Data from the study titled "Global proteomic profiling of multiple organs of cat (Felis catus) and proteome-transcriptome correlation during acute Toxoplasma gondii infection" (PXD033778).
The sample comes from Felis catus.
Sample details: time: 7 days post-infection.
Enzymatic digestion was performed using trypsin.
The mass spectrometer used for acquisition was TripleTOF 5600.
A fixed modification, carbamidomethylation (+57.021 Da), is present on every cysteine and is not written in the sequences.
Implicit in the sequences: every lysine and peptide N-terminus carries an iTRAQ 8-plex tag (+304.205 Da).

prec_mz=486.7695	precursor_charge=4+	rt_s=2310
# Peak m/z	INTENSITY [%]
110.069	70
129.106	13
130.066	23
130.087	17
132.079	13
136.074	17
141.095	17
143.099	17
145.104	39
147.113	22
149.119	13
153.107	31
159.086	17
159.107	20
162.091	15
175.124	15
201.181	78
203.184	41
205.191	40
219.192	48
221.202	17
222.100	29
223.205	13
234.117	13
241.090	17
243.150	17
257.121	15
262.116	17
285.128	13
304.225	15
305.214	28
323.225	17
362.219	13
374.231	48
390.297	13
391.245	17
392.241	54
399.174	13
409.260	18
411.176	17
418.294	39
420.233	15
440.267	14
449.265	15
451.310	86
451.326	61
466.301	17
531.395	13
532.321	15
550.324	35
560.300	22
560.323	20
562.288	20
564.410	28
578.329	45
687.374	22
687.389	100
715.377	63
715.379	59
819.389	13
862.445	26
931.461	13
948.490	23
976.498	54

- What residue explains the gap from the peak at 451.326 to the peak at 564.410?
  It works out to 113.084, which fits leucine or isoleucine (L/I) (residue mass 113.084).

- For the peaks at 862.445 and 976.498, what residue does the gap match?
  The difference is 114.053, which corresponds to asparagine (N), residue mass 114.043.

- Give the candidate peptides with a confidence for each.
  SWHFNFQEIK
Conf.: 99%
Lower-ranked matches: none

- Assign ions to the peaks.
  110.069 [imm H], 305.214 [cleaved tag], 392.241 [b1], 451.326 [y1], 550.324 [a2], 560.323 [b2-H2O], 562.288 [b6^2+], 564.410 [y2], 578.329 [b2], 687.389 [a3], 715.379 [b3], 862.445 [b4], 976.498 [b5]

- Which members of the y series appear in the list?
  y1 and y2.